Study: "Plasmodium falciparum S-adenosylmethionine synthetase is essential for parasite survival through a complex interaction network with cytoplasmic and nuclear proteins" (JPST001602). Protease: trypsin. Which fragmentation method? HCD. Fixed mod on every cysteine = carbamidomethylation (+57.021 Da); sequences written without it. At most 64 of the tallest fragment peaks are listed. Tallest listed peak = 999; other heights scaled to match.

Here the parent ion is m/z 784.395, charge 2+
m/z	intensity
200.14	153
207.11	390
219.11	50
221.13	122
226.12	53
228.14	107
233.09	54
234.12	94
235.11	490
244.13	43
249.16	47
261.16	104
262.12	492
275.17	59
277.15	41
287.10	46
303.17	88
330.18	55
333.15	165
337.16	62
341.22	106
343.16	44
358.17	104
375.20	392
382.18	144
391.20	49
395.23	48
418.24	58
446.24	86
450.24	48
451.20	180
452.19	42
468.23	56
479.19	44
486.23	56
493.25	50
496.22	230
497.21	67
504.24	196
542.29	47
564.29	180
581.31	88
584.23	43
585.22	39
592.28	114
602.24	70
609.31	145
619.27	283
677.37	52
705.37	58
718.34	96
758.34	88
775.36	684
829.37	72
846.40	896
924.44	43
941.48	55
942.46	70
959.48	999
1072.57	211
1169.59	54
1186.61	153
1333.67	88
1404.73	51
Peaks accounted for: 200.14: NI-CO internal, 207.11: a2, 219.11: AF internal, 228.14: NI internal, 234.12: FN-CO internal, 235.11: b2, 244.13: y2-NH3, 261.16: y2, 262.12: FN internal, 341.22: NIL internal, 343.16: AGVD internal, 358.17: y3-NH3, 375.20: y3, 382.18: b3, 446.24: AFNI internal, 468.23: a4, 479.19: b4-NH3, 486.23: y4-H2O, 496.22: b4, 504.24: y4, 581.31: a5, 592.28: b5-NH3, 602.24: y5-NH3, 609.31: b5, 619.27: y5, 705.37: b6-NH3, 718.34: y6, 758.34: y7-NH3, 775.36: y7, 829.37: y8-NH3, 846.40: y8, 941.48: y9-H2O, 942.46: y9-NH3, 959.48: y9, 1072.57: y10, 1169.59: y11-NH3, 1186.61: y11, 1333.67: y12, 1404.73: y13
Rank 1: YAFNILAGVDENNK
ID confidence: 99%
Close rivals: none
Theoretical neutral mass: 1566.7678 Da
Explained intensity: 81%
Bonds covered: 12 of 13
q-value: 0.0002